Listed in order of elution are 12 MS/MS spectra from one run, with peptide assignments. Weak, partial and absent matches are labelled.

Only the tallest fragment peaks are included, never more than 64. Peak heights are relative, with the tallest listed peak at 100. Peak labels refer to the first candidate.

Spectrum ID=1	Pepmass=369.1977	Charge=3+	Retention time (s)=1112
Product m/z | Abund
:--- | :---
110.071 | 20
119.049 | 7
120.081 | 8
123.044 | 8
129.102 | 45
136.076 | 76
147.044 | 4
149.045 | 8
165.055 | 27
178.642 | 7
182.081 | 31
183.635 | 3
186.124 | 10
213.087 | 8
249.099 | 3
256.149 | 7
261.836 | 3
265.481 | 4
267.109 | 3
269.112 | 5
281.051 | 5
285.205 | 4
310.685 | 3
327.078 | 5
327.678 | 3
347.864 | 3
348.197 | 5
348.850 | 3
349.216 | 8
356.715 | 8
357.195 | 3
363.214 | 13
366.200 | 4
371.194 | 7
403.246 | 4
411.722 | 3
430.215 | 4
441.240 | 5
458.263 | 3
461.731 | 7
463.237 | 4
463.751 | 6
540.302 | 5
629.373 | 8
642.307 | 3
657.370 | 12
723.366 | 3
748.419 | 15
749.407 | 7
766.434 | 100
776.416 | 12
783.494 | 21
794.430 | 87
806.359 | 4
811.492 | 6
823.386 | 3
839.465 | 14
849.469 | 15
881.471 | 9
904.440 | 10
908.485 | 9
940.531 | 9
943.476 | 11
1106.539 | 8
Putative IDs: not identified
Measured neutral mass: 1104.571 Da

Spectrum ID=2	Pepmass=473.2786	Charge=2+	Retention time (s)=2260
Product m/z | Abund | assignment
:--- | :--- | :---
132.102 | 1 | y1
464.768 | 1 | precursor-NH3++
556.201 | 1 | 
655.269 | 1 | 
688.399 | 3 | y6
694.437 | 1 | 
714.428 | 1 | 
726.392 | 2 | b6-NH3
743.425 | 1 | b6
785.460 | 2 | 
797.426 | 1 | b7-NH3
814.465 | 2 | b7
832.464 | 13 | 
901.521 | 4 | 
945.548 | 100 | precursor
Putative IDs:
1. TRSLREAL 0.90
Elemental formula: C39H72N14O13 | Explained intensity: 82% | Organism: Homo sapiens | Measured neutral mass: 944.543 Da

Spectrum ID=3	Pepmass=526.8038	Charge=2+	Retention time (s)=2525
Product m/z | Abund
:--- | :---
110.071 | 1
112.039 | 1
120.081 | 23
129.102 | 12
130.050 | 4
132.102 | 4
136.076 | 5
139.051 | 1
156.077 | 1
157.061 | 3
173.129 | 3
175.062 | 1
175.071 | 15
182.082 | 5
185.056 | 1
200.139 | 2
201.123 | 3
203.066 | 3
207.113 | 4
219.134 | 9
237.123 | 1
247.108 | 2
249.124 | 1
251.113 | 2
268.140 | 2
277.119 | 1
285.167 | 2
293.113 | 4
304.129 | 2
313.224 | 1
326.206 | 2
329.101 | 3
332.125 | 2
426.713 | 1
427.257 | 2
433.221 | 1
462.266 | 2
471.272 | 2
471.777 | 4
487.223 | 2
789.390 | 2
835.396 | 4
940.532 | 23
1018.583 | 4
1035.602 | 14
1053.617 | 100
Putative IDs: unassigned
Measured neutral mass: 1051.593 Da

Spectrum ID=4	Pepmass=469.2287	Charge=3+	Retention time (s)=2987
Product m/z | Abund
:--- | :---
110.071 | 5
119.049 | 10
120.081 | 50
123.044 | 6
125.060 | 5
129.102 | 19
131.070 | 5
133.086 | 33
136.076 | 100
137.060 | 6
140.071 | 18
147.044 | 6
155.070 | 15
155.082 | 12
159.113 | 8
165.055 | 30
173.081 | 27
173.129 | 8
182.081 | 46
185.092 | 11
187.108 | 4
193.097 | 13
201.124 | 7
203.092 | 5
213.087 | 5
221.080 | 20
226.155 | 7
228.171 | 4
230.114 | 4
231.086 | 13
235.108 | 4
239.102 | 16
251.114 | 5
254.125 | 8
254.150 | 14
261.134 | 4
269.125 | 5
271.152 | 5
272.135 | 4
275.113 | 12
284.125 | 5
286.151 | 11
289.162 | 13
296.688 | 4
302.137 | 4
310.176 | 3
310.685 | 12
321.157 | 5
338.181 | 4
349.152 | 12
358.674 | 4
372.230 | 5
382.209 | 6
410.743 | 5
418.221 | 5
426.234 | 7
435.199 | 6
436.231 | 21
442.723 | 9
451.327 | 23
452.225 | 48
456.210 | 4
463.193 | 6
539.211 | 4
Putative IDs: unidentified
Measured neutral mass: 1404.664 Da

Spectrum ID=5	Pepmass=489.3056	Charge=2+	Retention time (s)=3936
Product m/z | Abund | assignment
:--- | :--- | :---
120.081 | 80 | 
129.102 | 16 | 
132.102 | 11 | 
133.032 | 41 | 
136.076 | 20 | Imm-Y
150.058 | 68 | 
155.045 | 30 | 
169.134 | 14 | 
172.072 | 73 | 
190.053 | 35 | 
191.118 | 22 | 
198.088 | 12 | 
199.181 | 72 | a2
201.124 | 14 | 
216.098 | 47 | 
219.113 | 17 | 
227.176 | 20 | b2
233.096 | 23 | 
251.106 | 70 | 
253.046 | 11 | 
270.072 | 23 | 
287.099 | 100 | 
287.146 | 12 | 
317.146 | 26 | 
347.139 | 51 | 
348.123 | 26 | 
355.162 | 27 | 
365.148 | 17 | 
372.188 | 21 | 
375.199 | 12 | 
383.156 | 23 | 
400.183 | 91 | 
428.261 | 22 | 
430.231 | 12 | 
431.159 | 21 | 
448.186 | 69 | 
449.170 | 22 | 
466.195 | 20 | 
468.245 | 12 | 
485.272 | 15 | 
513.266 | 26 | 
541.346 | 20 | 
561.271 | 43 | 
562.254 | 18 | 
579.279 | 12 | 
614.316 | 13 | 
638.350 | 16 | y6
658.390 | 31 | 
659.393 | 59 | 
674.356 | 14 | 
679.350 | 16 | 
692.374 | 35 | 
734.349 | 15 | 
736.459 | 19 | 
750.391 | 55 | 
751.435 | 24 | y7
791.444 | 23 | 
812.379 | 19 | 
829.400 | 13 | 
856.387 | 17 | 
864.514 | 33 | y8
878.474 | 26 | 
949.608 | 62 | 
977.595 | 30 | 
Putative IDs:
1. LLLKTLGGY 0.50
2. another sequence or form 0.50
Measured neutral mass: 976.597 Da
Likely also present: NGDIITNTM [z=2] - 150.058: y1, 172.072: b2, 251.106: y2, 287.099: b3, 365.148: y3, 400.183: b4, 466.195: y4, 513.266: b5, 579.279: y5, 614.316: b6, 829.400: b8

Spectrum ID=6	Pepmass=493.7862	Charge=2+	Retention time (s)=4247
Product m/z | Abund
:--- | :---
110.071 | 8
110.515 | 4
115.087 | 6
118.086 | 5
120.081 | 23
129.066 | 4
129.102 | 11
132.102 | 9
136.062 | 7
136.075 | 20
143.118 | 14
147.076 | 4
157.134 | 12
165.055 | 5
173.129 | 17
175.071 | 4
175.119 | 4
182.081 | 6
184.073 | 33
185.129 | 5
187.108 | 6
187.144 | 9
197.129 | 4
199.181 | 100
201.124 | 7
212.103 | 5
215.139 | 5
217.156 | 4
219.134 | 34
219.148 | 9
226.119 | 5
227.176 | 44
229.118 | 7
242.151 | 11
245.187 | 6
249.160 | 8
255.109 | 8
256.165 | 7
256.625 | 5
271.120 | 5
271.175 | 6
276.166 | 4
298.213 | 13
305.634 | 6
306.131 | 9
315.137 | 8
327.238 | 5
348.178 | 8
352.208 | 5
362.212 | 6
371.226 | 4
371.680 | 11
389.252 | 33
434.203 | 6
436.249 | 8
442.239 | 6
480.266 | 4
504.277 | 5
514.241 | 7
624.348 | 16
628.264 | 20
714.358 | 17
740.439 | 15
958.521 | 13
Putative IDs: no confident match
Measured neutral mass: 985.558 Da

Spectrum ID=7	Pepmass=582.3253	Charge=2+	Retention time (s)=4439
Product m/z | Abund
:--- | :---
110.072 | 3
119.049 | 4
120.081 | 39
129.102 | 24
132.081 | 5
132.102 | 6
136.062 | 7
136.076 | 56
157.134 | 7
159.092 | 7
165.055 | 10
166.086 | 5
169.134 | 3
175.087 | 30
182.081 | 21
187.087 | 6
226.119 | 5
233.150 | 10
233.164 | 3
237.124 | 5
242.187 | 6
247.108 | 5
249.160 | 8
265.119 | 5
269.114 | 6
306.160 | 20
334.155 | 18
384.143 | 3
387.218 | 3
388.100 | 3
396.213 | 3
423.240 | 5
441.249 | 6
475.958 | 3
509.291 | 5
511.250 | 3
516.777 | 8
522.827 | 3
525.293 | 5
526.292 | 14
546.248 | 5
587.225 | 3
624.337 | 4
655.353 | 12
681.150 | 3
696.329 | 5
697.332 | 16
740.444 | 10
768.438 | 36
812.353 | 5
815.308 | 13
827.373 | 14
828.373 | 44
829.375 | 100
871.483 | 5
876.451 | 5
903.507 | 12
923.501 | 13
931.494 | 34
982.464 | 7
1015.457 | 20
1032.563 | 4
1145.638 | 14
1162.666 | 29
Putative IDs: no peptide assigned
Measured neutral mass: 1162.636 Da

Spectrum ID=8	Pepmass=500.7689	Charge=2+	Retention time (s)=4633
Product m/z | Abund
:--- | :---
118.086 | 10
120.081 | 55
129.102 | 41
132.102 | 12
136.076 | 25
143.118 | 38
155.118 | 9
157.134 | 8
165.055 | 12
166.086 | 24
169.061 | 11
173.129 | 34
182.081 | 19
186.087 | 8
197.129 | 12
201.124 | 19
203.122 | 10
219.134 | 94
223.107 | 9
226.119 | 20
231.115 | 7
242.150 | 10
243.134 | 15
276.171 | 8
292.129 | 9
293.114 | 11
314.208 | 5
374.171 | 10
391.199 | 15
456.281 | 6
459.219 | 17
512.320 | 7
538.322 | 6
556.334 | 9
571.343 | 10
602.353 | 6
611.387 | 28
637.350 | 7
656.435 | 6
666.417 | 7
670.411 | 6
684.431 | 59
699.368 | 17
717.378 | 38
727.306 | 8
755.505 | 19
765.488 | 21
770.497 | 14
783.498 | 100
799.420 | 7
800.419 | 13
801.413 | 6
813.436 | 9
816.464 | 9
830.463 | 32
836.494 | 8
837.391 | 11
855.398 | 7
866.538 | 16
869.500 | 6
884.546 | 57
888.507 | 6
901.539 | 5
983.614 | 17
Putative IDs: unknown
Measured neutral mass: 999.523 Da

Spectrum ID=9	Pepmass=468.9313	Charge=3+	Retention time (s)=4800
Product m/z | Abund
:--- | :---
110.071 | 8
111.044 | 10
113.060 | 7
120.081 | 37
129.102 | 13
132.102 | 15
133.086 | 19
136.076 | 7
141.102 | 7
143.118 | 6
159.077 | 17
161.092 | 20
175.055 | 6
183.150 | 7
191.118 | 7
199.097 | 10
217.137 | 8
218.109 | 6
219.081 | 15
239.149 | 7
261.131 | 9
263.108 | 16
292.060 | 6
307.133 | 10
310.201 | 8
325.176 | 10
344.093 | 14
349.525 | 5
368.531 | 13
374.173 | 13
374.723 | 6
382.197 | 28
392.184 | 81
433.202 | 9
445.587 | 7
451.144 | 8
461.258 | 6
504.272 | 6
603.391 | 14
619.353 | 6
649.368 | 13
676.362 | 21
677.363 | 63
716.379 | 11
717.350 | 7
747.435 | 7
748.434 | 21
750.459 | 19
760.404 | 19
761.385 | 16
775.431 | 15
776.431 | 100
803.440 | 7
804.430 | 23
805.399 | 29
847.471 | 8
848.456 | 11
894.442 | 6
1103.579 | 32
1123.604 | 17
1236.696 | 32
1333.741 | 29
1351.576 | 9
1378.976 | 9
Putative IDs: not identified
Measured neutral mass: 1403.772 Da

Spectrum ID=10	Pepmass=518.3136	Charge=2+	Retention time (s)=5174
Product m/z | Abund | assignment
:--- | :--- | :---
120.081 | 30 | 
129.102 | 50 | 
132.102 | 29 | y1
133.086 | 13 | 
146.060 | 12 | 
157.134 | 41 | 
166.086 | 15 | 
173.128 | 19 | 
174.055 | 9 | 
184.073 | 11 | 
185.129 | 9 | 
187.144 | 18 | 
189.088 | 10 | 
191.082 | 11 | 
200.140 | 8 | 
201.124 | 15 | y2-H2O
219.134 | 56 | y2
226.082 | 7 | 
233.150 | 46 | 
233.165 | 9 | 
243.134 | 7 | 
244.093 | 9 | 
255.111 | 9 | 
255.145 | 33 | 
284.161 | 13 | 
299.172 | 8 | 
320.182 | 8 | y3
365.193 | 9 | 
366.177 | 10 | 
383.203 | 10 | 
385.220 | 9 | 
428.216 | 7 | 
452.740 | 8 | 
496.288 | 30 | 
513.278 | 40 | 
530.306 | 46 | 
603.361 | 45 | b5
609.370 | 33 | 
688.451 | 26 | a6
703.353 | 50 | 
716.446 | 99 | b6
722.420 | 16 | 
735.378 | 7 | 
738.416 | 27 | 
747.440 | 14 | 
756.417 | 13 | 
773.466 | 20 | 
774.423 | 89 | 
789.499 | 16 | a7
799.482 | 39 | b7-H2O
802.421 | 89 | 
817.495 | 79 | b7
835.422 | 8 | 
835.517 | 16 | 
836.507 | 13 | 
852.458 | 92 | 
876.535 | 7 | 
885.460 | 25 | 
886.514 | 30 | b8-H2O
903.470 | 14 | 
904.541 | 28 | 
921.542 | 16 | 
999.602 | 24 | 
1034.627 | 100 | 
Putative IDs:
1. IRYVALTSL 0.80
2. another sequence or form 0.20
Measured neutral mass: 1034.613 Da

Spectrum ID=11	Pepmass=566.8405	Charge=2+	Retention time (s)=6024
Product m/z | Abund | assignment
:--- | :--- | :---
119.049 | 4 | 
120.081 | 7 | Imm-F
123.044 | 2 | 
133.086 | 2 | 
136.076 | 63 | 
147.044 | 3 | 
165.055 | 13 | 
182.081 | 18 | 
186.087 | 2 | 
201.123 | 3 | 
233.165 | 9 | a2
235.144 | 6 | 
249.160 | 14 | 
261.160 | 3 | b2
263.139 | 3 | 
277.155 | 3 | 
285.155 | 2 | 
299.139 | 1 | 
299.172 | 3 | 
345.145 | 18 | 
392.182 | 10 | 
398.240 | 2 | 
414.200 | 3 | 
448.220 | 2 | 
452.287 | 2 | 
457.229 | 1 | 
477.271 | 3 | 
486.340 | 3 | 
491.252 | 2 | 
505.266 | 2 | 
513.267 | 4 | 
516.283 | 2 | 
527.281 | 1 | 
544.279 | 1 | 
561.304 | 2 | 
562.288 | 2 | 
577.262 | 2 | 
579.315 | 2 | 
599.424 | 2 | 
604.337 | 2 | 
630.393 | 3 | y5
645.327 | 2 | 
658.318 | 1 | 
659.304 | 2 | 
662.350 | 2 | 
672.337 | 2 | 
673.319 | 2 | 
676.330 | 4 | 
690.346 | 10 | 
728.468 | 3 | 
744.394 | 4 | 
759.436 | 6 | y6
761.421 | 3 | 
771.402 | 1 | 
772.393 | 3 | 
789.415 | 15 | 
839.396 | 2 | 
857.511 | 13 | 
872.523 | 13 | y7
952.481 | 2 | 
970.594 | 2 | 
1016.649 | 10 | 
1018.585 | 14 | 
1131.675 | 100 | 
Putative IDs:
1. FLLEIRQTL 0.40
2. another sequence or form 0.60
Measured neutral mass: 1131.666 Da
Likely also present: YLDIGQVYY [z=2] - 182.081: y1, 277.155: b2, 345.145: y2, 392.182: b3, 505.266: b4, 562.288: b5, 690.346: b6, 789.415: b7, 952.481: b8

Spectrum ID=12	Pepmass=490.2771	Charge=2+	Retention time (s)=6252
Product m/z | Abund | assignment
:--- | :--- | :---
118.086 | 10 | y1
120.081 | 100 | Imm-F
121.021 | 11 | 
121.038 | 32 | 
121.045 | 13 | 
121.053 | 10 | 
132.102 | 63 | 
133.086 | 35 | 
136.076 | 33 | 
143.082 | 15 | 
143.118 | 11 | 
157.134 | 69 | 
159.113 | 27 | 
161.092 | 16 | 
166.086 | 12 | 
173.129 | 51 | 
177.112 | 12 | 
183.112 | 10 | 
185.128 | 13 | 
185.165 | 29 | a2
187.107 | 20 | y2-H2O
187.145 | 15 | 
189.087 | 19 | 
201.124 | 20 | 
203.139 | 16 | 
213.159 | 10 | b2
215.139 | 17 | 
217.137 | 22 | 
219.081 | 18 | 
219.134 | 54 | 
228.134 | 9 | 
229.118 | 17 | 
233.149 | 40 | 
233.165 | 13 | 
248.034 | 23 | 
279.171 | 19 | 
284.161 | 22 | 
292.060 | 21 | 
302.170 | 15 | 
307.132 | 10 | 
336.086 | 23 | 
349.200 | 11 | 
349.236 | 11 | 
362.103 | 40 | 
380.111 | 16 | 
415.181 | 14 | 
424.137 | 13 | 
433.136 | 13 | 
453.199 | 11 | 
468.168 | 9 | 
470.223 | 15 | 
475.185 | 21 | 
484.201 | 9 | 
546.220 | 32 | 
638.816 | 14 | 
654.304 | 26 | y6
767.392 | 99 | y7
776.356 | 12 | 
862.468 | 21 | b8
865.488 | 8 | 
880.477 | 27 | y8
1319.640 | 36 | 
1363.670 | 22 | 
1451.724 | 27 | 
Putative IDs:
1. VLLSFSQSV 0.25
2. VLQSVFTSV 0.20
3. another sequence or form 0.55
Measured neutral mass: 978.540 Da

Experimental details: Sample source (organism): Homo sapiens. HLA class I immunopeptidomics of primary colorectal tumours was combined with matched RNA-seq. The aim was to find tumour-associated and aberrantly expressed tumour-specific antigens, and to test whether microsatellite-stable tumours are antigen poor compared with microsatellite-unstable ones. Each tumour gave one immunoprecipitation, injected twice. The sample: material: primary tumor tissue (colon); clinical group: colorectal adenocarcinoma; extract: HLA class I peptides (W6/32 immunoprecipitation). The peptides were measured without protease digestion. Run on Orbitrap Ascend.